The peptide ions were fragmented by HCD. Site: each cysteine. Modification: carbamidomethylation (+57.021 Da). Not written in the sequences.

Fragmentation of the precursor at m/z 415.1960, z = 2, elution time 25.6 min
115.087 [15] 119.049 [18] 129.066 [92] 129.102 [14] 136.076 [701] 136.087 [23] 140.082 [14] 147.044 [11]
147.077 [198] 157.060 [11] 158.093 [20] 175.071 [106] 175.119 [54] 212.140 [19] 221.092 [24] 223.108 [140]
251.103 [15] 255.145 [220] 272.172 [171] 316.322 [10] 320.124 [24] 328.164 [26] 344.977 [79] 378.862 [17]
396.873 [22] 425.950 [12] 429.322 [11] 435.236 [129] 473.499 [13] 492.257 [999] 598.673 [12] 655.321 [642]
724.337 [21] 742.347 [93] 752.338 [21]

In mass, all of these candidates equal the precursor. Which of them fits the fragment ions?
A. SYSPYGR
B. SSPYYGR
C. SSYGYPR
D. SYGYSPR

Answer: C

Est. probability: 99%
Annotated peaks: y1 = 175.12, y2 = 272.17, y3 = 435.24, y4 = 492.26, y5 = 655.32, y5²⁺ = 328.16, y6 = 742.35, b2 = 175.07, y1-NH3 = 158.09, y2-NH3 = 255.15, y6-H2O = 724.34, b2-H2O = 157.06, b3-H2O = 320.12, a2 = 147.08, int(YG) = 221.09, int(SY-CO) = 223.11, int(SY) = 251.10, imm. Y = 136.08